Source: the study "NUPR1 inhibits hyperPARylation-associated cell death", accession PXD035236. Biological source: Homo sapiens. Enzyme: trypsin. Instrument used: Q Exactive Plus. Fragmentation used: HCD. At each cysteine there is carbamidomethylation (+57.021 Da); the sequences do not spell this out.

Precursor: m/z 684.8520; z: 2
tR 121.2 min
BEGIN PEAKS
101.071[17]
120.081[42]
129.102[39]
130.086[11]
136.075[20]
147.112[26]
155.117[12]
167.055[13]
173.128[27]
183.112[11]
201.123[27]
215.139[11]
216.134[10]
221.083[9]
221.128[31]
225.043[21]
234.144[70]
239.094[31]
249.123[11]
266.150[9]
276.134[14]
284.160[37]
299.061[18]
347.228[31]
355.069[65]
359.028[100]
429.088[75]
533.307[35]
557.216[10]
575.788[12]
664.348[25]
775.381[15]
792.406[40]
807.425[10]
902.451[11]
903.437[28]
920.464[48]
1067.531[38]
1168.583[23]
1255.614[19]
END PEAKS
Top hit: LSTFQQMWISK (confident, 99%)
PTMs: none
Molecular formula: C63H97N15O17S
Error: -1.0 ppm
Bond coverage: 10 of 10
Measured neutral mass: 1367.689 Da
Peak annotations:
* 147.11 = y_1
* 234.14 = y_2
* 347.23 = y_3
* 533.31 = y_4
* 664.35 = y_5
* 792.41 = y_6
* 920.46 = y_7
* 1067.53 = y_8
* 1168.58 = y_9
* 1255.61 = y_10
* 201.12 = b_2
* 129.10 = y_1-H2O
* 130.09 = y_1-NH3
* 216.13 = y_2-H2O
* 775.38 = y_6-NH3
* 902.45 = y_7-H2O
* 903.44 = y_7-NH3
* 575.79 = y_9-H2O^2+
* 183.11 = b_2-H2O
* 284.16 = b_3-H2O
* 173.13 = a_2
* 221.13 = internal-TF-CO
* 249.12 = internal-TF
* 276.13 = internal-FQ
* 101.07 = imm. Q
* 120.08 = imm. F